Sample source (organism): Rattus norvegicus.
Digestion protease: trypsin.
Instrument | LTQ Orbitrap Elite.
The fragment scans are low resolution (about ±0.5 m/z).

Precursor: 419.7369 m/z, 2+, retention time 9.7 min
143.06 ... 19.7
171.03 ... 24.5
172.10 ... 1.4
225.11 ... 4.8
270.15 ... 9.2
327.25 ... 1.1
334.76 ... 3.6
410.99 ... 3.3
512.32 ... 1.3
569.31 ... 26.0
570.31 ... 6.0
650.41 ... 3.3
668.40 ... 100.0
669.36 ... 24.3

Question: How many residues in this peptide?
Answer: It has 8 residues.

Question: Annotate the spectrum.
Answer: y5 569.31; y6 668.40; y6^2 334.76; b2 171.03; b3 270.15; b4 327.25; y6-H2O 650.41; a2 143.06; p-H2O^2 410.99; y5 M+1 570.31; y6 M+1 669.36

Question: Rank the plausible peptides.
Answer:
  AVVGTTYK [very strong, 99%]

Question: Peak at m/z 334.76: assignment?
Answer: For m/z 334.76, the assignment is y6^2: the last 6 residues (VGTTYK), charge 2+.

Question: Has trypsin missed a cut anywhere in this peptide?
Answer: Missed sites: 0.

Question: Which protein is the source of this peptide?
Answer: Caprin family member 2 (Caprin2, A0ABK0M449), residues 301 to 308.

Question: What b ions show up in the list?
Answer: b2, b3 and b4.